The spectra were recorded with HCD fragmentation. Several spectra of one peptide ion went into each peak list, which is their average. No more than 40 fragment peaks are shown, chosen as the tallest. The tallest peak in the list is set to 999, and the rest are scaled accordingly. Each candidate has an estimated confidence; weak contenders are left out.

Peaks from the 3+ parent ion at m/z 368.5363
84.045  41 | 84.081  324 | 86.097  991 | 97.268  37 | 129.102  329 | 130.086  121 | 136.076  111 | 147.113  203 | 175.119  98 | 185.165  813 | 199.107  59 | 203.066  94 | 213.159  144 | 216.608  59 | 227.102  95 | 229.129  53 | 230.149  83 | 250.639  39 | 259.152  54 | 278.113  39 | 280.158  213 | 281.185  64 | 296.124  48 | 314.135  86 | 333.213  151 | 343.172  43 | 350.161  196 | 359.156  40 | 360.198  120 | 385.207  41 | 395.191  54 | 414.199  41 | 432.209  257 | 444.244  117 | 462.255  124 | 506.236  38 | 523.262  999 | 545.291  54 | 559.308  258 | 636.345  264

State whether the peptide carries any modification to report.
None to report.

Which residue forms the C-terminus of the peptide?
K, lysine.

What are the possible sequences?
TKSDLPESVK
Posterior probability: 0.99

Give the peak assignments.
84.045 is Imm-E-H2O | 84.081 is Imm-K-NH3 | 86.097 is Imm-L/I | 129.102 is y1-H2O | 130.086 is y1-NH3 | 147.113 is y1 | 216.608 is b4^2 | 230.149 is b2 | 280.158 is y5^2 | 296.124 is int(PES-H2O) | 314.135 is int(PES) | 333.213 is y3 | 385.207 is y7-H2O^2 | 414.199 is b4-H2O | 432.209 is b4 | 444.244 is y4-H2O | 462.255 is y4 | 545.291 is b5 | 559.308 is y5

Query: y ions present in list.
y1, y3, y4 and y5.